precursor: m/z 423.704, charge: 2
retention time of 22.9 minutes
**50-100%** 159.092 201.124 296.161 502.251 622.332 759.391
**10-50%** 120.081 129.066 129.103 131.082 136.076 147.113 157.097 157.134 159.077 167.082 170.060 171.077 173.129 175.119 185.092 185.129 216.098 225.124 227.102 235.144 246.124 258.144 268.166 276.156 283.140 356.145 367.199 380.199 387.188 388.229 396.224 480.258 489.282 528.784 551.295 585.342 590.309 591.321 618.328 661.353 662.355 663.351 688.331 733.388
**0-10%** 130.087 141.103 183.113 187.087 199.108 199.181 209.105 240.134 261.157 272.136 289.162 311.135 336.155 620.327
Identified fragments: y1 147.113; y2 276.156; y4 502.251; y5 688.331; b2 159.077; y1-18 129.103; y1-17 130.087; y2-18 258.144; y3-18 387.188; y5-17(2+) 336.155; a2 131.082; internal PEE 356.145; immonium W 159.092
Top candidate: ASWPEEK - probable, 95%
Modifications: none; Order not shown by the fragments: A1-S2, P4-E5
Probably mixed in: TNPSIHAYVNR, 3+, precursor 424.55. Ions: y1 175.119; b2 216.098; y2 289.162; y3 388.229; y4 551.295; y5 622.332; y6 759.391

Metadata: The sample analysed here came from Moorella thermoacetica ATCC 39073. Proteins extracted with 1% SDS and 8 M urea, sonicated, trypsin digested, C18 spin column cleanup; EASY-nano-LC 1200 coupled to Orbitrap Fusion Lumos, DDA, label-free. Sample details: strain: ATCC 39073. The digest was prepared with trypsin. Mass spectrometer Orbitrap Fusion Lumos, fragmentation HCD.